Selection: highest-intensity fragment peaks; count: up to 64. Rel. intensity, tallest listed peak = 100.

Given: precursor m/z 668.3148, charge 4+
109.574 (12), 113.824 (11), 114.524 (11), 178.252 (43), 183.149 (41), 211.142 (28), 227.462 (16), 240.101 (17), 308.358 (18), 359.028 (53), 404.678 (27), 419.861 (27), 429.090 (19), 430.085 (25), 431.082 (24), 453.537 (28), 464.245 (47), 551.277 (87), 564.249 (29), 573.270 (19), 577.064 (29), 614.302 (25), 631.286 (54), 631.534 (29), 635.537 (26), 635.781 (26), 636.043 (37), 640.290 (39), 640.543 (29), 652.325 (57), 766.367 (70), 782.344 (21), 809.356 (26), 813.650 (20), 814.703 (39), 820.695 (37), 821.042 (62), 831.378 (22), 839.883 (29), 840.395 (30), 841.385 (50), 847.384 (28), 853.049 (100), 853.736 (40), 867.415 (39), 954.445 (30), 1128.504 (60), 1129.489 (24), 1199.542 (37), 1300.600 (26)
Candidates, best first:
1. LPSSSPHSQAPSGHTASSSTNTSSTTR (confidence 90%)
Modifications: none
Share of listed intensity explained: 41%
Backbone bonds with an ion: 12 of 26
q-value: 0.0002
Fragment matches:
109.574 12 ?
113.824 11 ?
114.524 11 ?
178.252 43 ?
183.149 41 a2
211.142 28 b2
227.462 16 ?
240.101 17 ?
308.358 18 ?
359.028 53 ?
404.678 27 ?
419.861 27 ?
429.090 19 ?
430.085 25 ?
431.082 24 ?
453.537 28 ?
464.245 47 y4
551.277 87 y5
564.249 29 ?
573.270 19 ?
577.064 29 ?
614.302 25 ?
631.286 54 ?
631.534 29 ?
635.537 26 ?
635.781 26 ?
636.043 37 ?
640.290 39 ?
640.543 29 ?
652.325 57 y6
766.367 70 y7
782.344 21 y16-H2O++
809.356 26 ?
813.650 20 ?
814.703 39 ?
820.695 37 y25+++
821.042 62 ?
831.378 22 ?
839.883 29 y17++
840.395 30 ?
841.385 50 ?
847.384 28 ?
853.049 100 y26+++
853.736 40 ?
867.415 39 y8
954.445 30 y9
1128.504 60 y11
1129.489 24 ?
1199.542 37 y12
1300.600 26 y13

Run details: Experimental condition: organism: Saccharomyces cerevisiae. Protein digestion was performed with trypsin. Fragmentation by HCD.